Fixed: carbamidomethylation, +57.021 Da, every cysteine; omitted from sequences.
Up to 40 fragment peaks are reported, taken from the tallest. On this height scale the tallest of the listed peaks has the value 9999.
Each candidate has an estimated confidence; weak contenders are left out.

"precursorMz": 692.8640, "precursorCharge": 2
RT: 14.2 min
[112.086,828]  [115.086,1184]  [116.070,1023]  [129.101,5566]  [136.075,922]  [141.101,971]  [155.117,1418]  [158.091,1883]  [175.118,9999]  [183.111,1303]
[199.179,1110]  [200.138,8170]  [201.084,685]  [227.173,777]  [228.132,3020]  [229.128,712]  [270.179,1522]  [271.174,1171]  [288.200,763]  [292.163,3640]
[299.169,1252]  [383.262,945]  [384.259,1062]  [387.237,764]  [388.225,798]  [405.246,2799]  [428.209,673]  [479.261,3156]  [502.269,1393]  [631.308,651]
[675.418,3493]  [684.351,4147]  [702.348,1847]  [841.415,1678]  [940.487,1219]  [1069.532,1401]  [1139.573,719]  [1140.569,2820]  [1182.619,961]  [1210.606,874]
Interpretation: NIAEVRAENAAAR
Reliability: 99%
Elemental formula: C56H97N21O20
Calculated monoisotopic mass: 1383.7219 Da
Cleavages seen: 9 of 12
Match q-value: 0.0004
Protein match: Small ribosomal subunit protein uS3 (rpsC, Q9L0D4)
Position in protein: 208-220
Organism: Streptomyces coelicolor
Residues the ladder does not order: N1-I2, V5-R6
Annotation:
[112.086,828](R-NH3 immonium)  [115.086,1184](?)  [116.070,1023](?)  [129.101,5566](?)  [136.075,922](?)  [141.101,971](?)  [155.117,1418](?)  [158.091,1883](y1-NH3)  [175.118,9999](y1)  [183.111,1303](?)
[199.179,1110](?)  [200.138,8170](a2)  [201.084,685](internal AE)  [227.173,777](?)  [228.132,3020](b2)  [229.128,712](y2-NH3)  [270.179,1522](?)  [271.174,1171](a3)  [288.200,763](?)  [292.163,3640](?)
[299.169,1252](b3)  [383.262,945](?)  [384.259,1062](?)  [387.237,764](?)  [388.225,798](y4)  [405.246,2799](?)  [428.209,673](b4)  [479.261,3156](y9^2+)  [502.269,1393](y5)  [631.308,651](y6)
[675.418,3493](?)  [684.351,4147](prec-NH3^2+)  [702.348,1847](y7)  [841.415,1678](y8-NH3)  [940.487,1219](y9-NH3)  [1069.532,1401](y10-NH3)  [1139.573,719](b11)  [1140.569,2820](y11-NH3)  [1182.619,961](a12)  [1210.606,874](b12)

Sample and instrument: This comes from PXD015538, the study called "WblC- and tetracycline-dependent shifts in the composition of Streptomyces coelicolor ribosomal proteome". Material from Streptomyces coelicolor A3(2) was analysed. Recorded for this sample: strain: A3(2); material: 70S ribosome fraction; genotype: wblC deletion mutant; treatment: tetracycline; dose: 0.25 µg/ml; time: 2 h. For digestion, trypsin was used. Which instrument and fragmentation? Q Exactive and HCD.